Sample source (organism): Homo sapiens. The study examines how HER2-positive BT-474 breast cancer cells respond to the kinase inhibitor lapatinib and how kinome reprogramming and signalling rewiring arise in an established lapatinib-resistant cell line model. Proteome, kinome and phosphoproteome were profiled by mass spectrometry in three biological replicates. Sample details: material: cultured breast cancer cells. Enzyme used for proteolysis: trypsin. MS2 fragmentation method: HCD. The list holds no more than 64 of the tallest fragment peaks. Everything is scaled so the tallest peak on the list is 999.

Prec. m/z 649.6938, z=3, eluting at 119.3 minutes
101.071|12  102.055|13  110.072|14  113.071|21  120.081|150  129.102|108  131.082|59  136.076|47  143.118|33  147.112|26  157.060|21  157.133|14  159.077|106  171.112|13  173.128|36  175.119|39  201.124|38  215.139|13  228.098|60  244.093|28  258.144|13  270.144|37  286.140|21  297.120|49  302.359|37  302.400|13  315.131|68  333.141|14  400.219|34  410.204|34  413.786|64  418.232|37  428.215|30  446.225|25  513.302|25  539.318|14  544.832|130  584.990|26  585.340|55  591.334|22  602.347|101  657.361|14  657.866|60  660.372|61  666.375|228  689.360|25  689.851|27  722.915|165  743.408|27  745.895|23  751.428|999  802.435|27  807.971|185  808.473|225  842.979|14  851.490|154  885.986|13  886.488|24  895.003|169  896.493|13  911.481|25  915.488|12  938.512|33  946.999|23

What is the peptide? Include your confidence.
- ASSSLGLQDFDLLRVIGR (99%)

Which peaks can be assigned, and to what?
101.071,Imm-Q
120.081,Imm-F
131.082,a2
143.118,int LG-CO
159.077,b2
171.112,int LG
173.128,int SL-CO
175.119,y1
201.124,int SL
228.098,b3-H2O
244.093,int QD
258.144,int SLG
315.131,b4-H2O
333.141,b4
413.786,y7++
418.232,a5
428.215,b5-H2O
446.225,b5
544.832,y9++
602.347,y10++
657.866,y11-NH3++
666.375,y11++
722.915,y12++
751.428,y13++
807.971,y14++
808.473,y14++ 13C
842.979,y15-NH3++
851.490,y15++
886.488,y16-NH3++
895.003,y16++
938.512,y17++

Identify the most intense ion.
For m/z 751.428, the assignment is y13++: the last 13 residues (GLQDFDLLRVIGR), charge 2+.

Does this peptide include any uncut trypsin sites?
No cut occurred after R14, so the count is 1.